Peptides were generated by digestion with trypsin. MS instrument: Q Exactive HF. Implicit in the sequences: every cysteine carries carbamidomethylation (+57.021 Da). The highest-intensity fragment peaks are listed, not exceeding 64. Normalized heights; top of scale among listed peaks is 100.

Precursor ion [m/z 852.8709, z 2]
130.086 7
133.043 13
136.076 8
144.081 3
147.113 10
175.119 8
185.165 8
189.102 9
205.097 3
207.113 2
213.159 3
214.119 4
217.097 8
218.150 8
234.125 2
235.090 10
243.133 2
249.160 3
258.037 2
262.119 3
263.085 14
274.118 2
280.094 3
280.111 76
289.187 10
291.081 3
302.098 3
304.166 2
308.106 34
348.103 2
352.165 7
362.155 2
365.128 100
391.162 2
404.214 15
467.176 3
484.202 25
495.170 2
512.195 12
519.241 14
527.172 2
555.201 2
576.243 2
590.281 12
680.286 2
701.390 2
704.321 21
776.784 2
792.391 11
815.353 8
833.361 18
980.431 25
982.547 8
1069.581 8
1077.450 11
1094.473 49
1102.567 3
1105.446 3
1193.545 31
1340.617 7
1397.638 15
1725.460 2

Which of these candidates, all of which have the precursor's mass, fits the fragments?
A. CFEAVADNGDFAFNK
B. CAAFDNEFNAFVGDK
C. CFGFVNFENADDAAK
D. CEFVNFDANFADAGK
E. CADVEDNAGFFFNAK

Final answer: C, CFGFVNFENADDAAK.

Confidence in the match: near certain
Peaks accounted for:
  130.086 y1-NH3
  133.043 a1
  147.113 y1
  205.097 internal FG
  214.119 internal VN
  218.150 y2
  234.125 internal NF-CO
  262.119 internal NF
  280.111 a2
  289.187 y3
  302.098 internal ADD
  304.166 internal GFV
  308.106 b2
  352.165 internal FGF
  365.128 b3
  391.162 internal NFE
  404.214 y4
  484.202 a4
  512.195 b4
  519.241 y5
  590.281 y6
  704.321 y7
  815.353 y8-H2O
  833.361 y8
  980.431 y9
  1077.450 y10-NH3
  1094.473 y10
  1193.545 y11
  1340.617 y12
  1397.638 y13